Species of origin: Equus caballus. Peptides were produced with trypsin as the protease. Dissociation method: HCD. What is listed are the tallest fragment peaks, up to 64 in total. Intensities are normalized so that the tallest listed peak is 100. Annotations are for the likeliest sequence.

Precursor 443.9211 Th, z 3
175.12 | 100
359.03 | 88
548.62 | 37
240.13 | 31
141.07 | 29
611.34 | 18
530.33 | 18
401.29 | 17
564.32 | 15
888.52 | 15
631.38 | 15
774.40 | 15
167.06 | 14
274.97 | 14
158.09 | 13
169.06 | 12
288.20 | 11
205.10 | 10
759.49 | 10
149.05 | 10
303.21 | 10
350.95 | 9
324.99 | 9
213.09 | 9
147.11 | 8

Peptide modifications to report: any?
None.

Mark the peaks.
175.12 (y1 +R), 288.20 (y2 +L), 401.29 (y3 +L), 530.33 (y4 +E), 631.38 (y5 +T), 888.52 (y7 +EK), 564.32 (y9-NH3^2), 169.06 (b2-NH3), 158.09 (a2)

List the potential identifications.
#1 ANQKEKTELLR [high]

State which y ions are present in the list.
y1, y2, y3, y4, y5 and y7.